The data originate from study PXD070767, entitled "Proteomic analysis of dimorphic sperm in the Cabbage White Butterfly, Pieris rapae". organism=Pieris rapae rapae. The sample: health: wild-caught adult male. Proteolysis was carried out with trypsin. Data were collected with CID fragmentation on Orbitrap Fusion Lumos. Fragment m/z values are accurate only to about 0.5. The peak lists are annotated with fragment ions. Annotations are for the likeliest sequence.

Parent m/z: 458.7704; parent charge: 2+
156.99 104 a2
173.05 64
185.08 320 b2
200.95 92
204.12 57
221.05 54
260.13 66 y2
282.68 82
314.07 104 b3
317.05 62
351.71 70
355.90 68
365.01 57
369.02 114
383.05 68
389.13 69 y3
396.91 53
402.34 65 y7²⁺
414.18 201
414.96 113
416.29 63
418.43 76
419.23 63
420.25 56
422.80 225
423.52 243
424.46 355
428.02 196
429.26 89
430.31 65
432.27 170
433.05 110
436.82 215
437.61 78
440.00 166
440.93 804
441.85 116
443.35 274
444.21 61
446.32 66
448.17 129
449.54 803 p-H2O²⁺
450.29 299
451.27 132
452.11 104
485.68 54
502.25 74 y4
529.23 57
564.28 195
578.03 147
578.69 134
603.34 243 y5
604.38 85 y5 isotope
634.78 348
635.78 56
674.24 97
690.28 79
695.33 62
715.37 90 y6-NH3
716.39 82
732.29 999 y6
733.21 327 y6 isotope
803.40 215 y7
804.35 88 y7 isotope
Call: IAETIEIK - confident, 99%
Modified residues: none
Backbone bonds with an ion: 6 of 7
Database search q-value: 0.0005
Measured neutral mass: 915.526 Da
Order not fixed by the main ion series: I7-K8